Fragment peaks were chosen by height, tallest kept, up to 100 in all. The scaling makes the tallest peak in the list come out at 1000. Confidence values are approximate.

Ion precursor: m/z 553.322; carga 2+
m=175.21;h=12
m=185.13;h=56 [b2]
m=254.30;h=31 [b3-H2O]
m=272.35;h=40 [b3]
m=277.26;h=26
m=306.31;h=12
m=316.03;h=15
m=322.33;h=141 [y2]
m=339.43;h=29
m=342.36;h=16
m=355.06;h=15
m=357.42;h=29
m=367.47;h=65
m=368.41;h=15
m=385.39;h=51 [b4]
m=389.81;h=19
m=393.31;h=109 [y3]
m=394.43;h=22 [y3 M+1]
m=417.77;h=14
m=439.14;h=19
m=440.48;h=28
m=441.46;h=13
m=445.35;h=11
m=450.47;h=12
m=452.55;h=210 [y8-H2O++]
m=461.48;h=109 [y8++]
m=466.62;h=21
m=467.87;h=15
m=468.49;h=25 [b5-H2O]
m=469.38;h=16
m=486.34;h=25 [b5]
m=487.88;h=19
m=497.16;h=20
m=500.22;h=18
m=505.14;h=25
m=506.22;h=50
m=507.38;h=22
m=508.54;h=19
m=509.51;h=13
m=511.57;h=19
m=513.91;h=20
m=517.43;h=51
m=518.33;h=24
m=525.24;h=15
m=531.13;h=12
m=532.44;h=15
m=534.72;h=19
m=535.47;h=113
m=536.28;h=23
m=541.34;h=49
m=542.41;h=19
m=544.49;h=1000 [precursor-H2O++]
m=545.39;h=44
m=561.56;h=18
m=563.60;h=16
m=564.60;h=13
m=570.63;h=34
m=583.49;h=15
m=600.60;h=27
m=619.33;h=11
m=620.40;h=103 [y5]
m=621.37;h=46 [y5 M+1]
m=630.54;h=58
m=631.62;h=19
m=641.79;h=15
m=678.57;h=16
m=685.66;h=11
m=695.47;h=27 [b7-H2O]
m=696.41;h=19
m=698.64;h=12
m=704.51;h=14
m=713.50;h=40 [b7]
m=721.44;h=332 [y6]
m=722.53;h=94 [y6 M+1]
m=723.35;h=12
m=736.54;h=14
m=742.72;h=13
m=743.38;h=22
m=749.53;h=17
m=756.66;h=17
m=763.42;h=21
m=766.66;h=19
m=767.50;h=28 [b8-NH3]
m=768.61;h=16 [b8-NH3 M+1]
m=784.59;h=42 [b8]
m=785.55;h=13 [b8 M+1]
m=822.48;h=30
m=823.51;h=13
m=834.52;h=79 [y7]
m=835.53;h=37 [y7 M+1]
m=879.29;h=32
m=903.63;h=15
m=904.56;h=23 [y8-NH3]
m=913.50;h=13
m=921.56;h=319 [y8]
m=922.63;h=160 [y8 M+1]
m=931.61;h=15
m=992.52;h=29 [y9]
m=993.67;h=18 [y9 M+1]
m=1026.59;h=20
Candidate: IASLTNLAFR (firm)
PTMs: none
Molecular formula: C50H84N14O14
Cleavages seen: 7 of 9
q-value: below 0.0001

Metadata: The study's record names Bathymodiolus thermophilus and Bathymodiolus azoricus. Experimental condition: material: gill tissue. For digestion, trypsin was used. Fragments were measured at unit resolution, so match them within 0.5 m/z.